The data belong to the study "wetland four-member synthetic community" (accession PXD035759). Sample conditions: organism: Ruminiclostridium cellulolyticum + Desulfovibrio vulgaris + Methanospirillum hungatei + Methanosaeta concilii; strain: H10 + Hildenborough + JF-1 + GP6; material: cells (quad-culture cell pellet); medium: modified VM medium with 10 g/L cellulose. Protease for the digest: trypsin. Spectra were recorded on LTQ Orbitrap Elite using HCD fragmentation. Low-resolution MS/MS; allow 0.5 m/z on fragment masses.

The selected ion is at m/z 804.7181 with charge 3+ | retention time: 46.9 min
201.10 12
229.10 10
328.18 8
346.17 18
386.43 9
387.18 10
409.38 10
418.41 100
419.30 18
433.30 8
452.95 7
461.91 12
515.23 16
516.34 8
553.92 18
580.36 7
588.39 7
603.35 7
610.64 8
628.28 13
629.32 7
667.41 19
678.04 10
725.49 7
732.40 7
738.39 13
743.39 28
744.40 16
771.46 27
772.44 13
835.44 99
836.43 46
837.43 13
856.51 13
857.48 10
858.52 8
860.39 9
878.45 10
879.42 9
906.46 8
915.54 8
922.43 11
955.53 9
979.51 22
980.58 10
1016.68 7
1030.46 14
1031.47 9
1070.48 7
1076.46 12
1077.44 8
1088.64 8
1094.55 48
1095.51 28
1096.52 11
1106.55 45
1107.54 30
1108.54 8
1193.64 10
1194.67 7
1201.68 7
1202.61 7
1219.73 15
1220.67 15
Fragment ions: 418.41 y8 2+ | 835.44 y8 | 1094.55 y11 | 836.43 y8 13C | 1106.55 b9 or y20 2+ | 1095.51 y11 13C | 979.51 y10 | 667.41 y6 | 346.17 b3-H2O | 553.92 b9 2+ | 1219.73 b10 | 738.39 y7 | 201.10 b2 | 461.91 y9 2+ | 922.43 y9 | 980.58 y10 13C | 878.45 b7 | 1193.64 y12 | 860.39 b7-H2O | 1088.64 b9-H2O | 433.30 y4 | 1194.67 y12 13C | 580.36 y5 | 732.40 b6-H2O | 588.39 y12-H2O 2+ | 1202.61 b10-NH3 | 1201.68 b10-H2O
Match: ISYPAW[Dioxidation]QIDLVDGSPASM[Oxidation]ANTK (good)
PTMs: dioxidation on W6 and oxidation on M18; Theoretical neutral mass: 2411.1315 Da; Error: +0.4 ppm; Protein match: Extracellular solute-binding protein family 1 (Ccel_0150, B8I4I4); Protein positions: 491-512; Neutral mass: 2411.132 Da; Order taken from the database: I1-S2, Y3-Q7, I8-D9, A19-K22